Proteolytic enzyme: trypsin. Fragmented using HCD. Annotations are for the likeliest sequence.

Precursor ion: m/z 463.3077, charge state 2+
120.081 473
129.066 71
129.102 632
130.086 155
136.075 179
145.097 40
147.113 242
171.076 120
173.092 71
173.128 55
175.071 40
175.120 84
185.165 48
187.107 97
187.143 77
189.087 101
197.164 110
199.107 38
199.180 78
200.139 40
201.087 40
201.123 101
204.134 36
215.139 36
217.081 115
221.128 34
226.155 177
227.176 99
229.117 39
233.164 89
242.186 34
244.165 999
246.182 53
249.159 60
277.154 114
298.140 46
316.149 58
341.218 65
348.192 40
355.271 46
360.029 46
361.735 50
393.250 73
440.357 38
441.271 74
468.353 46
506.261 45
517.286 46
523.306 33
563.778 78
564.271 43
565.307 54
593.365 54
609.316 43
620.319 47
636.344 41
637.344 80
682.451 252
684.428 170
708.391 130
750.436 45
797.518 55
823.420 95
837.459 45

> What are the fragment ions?
- y1 +K, 147.113
- y2 +P, 244.165
- y6, 684.428
- y7 +I, 797.518
- b2 +KI, 242.186
- b3 +L, 355.271
- b4 +I, 468.353
- b6 +VD, 682.451
- y1-H2O, 129.102
- y1-NH3, 130.086
- y2-H2O, 226.155
- a4, 440.357
- int(LIVD), 441.271

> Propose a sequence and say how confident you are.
{"KILIVDPK": "very high"}

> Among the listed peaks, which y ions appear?
y1, y2, y6 and y7.

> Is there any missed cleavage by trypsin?
1 found, after K1.

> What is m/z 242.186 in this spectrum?
The peak at m/z 242.186 is b2: the first 2 residues (KI), charge 1+.

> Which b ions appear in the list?
b2, b3, b4 and b6.